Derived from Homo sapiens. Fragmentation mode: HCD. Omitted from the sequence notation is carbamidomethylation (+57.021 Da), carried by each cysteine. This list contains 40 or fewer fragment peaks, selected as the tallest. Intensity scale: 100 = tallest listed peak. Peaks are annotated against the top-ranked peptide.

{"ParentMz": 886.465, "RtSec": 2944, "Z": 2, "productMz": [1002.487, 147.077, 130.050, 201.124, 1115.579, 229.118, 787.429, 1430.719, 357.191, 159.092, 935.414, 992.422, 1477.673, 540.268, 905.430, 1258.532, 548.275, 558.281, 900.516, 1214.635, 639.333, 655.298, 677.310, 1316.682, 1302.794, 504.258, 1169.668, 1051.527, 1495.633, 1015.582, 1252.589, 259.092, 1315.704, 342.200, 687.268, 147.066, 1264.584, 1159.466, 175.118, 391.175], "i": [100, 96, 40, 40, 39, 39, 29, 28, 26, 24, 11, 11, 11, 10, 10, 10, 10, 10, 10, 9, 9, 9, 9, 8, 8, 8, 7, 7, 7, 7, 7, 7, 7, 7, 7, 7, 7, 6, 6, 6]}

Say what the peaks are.
201.124 -> a2, 229.118 -> b2, 342.200 -> b3, 540.268 -> b5-18, 558.281 -> b5, 639.333 -> b6-18, 655.298 -> y5, 905.430 -> y7, 1002.487 -> y8, 1115.579 -> y9, 1214.635 -> y10, 1315.704 -> y11, 1430.719 -> y12

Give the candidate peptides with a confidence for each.
DLLDTVLPHLYN(deam)ETK (probable)